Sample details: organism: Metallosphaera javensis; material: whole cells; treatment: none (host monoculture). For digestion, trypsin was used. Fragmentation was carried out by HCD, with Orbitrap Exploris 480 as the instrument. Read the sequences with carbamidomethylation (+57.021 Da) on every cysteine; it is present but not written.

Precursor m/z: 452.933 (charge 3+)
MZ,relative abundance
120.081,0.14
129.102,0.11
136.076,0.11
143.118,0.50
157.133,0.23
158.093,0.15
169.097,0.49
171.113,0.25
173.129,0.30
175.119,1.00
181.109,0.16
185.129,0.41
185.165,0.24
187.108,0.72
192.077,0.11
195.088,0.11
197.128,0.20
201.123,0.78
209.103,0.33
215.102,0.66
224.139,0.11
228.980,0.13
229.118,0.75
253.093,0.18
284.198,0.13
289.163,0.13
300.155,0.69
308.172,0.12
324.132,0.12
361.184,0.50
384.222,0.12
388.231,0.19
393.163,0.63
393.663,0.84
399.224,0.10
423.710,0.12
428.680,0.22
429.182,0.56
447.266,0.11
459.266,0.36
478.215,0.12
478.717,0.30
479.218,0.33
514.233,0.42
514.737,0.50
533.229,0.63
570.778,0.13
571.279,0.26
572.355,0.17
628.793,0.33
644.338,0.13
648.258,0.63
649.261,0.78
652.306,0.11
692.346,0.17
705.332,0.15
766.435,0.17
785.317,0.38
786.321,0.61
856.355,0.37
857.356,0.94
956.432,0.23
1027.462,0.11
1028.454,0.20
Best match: QLIVHGHIAVGGR 0.90
Monoisotopic mass: 1355.7786 Da | Matched intensity: 11% | Precursor neutral mass: 1355.777 Da | Order not shown by the fragments: Q1-H5, G6-H7
Identified fragments:
  175.12 y1 +R
  289.16 y3 +GG
  388.23 y4 +V
  459.27 y5 +A
  572.36 y6 +I
  766.44 y8 +GH
  158.09 y1-NH3
  224.14 b2-H2O
  384.22 b7-H2O(2+)